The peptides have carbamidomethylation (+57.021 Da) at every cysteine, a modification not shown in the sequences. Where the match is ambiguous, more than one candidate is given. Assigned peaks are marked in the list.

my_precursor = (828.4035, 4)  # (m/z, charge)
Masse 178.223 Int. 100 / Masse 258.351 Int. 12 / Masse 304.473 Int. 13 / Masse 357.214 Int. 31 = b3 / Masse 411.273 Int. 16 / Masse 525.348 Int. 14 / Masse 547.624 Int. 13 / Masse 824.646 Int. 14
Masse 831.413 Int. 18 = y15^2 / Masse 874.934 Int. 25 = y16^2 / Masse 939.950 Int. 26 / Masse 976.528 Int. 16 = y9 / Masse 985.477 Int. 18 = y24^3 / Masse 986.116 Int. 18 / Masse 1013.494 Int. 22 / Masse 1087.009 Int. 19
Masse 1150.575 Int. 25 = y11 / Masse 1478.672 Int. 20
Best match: KVEPWK(gg)EQFFESYYGQSSGLSLEDSKK
Confidence: low
Lower-ranked matches: nothing close
Measured neutral mass: 3309.585 Da

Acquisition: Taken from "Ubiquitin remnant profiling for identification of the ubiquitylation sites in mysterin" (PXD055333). The sample is from Homo sapiens. Sample conditions: strain: HEK293T; material: cells; extract: K-ε-GG ubiquitin remnant peptide enrichment. The digestion used trypsin. Instrument: Orbitrap Fusion Lumos (fragmentation by HCD).